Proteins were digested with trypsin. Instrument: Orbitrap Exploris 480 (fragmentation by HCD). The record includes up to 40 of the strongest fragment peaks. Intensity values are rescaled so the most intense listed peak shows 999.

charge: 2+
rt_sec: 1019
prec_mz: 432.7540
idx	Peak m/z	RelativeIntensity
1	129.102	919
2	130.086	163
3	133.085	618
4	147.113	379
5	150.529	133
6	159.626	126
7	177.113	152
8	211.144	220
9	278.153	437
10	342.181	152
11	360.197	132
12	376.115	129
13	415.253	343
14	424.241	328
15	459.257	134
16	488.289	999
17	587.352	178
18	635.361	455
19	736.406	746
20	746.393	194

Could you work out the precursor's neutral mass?
Result 863.493 Da; calc: (m/z − 1.00728) × 2.

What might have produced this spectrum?
KTFPIMK
Chance of being right: 0.99

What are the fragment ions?
129.10: y1-18
130.09: y1-17
147.11: y1
211.14: int(PI)
278.15: y2
342.18: int(PIM)
360.20: b3-17
424.24: parent-17(2+)
459.26: int(TFPI)
488.29: y4
587.35: b5
635.36: y5
736.41: y6

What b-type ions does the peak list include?
b5.

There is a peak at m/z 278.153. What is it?
The ion y2 gives the peak at m/z 278.153; it corresponds to the last 2 residues (MK), charge 1+.

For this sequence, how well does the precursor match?
Expected m/z 432.7542; deviation -0.5 ppm.

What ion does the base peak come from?
m/z 488.289 is labelled y4, which refers to the last 4 residues (PIMK), charge 1+.